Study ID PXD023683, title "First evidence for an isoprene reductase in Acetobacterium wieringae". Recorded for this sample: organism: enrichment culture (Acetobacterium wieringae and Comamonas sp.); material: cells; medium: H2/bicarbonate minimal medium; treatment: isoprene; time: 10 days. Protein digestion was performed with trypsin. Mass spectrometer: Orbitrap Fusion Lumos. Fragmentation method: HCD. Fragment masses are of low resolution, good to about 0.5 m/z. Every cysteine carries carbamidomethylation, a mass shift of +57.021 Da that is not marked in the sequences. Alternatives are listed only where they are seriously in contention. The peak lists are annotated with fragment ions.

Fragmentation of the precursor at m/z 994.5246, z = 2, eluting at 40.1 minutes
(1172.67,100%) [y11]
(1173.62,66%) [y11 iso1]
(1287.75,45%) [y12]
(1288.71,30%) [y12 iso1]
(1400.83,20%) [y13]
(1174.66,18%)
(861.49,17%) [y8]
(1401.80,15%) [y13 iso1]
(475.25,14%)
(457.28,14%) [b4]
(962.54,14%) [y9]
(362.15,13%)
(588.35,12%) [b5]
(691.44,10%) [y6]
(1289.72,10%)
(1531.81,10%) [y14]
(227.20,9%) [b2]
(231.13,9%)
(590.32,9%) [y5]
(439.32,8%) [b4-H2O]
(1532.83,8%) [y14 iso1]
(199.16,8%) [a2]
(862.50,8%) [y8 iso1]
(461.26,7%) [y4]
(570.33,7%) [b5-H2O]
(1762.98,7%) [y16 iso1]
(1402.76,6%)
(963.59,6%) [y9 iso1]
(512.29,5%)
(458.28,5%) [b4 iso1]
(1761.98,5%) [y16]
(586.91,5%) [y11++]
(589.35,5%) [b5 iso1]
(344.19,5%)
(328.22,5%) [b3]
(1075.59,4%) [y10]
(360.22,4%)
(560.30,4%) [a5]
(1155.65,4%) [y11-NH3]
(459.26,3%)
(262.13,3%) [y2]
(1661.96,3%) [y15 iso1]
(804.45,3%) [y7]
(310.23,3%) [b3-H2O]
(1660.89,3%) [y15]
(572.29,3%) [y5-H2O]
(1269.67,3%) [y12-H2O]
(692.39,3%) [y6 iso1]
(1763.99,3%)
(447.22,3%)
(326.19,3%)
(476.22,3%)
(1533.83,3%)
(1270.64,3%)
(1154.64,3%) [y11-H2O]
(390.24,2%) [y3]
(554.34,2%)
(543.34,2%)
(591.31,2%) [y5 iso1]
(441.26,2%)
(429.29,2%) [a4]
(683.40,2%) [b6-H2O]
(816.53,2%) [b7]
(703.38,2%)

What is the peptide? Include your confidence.
1) IITEMIDPLTGITEAQSR [very strong]

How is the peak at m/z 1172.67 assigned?
m/z 1172.67 is labelled y11, which refers to the last 11 residues (PLTGITEAQSR), charge 1+.

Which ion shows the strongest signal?
m/z 1172.67 is labelled y11, which refers to the last 11 residues (PLTGITEAQSR), charge 1+.

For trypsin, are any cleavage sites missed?
No missed cleavages.

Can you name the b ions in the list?
b2, b3, b4, b5 and b7.